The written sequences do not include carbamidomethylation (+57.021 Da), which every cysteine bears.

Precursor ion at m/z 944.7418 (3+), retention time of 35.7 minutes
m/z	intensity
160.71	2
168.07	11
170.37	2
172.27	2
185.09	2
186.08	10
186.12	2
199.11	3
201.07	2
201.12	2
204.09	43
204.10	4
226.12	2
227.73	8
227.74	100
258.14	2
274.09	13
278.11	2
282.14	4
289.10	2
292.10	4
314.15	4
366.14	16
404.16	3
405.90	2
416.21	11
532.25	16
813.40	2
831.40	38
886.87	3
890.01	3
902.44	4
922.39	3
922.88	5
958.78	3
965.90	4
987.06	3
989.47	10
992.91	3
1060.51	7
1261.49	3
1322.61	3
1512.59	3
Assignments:
| m/z | ion |
|---|---|
| 532.25 | y4 |
| 831.40 | y7 |
| 416.21 | y7^2 |
| 902.44 | y8 |
| 989.47 | y9 |
| 1060.51 | y10 |
| 258.14 | y2-17 |
| 201.07 | b2-18 |
| 314.15 | b3-18 |
| 278.11 | internal-GYG |
Peptide: MSLYSEADSGYGSYGGFASAPTTPCQK
Chance of being right: 0.60
Precursor neutral mass: 2831.204 Da

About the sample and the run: The enzyme used for digestion was trypsin. Fragmentation was carried out by HCD.